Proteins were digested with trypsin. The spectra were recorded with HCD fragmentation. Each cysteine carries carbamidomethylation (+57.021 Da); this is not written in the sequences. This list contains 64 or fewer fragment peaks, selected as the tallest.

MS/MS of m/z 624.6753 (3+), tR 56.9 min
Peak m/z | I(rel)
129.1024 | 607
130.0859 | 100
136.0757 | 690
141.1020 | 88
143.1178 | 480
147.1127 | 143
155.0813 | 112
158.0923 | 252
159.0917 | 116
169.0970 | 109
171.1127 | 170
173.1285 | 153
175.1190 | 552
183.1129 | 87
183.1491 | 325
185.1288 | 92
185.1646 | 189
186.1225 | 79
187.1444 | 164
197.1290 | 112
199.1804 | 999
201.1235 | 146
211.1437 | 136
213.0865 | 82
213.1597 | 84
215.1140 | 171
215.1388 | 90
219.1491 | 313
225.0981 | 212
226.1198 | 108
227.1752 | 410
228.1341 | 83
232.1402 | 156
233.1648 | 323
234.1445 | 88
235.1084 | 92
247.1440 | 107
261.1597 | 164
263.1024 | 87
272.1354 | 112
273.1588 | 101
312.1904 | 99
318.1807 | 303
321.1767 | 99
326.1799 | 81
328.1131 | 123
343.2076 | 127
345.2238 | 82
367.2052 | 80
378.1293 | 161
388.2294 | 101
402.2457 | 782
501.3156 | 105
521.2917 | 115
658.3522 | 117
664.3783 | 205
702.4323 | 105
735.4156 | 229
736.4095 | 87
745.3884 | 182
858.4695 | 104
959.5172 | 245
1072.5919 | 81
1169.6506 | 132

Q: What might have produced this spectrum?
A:
1. IIVFDDPITLSHSLSSK	firm

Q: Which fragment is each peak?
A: 147.1127 -> y1+ +K; 234.1445 -> y2+ +S; 321.1767 -> y3+ +S; 521.2917 -> y5+ +SL; 658.3522 -> y6+ +H; 745.3884 -> y7+ +S; 858.4695 -> y8+ +L; 959.5172 -> y9+ +T; 1072.5919 -> y10+ +I; 1169.6506 -> y11+ +P; 227.1752 -> b2+ +II; 129.1024 -> y1-H2O+; 130.0859 -> y1-NH3+; 199.1804 -> a2+; 312.1904 -> int PIT; 328.1131 -> int DDP; 378.1293 -> int FDD

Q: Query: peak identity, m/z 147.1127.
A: The peak at m/z 147.1127 comes from y1+, that is, the last residue (K), charge 1+.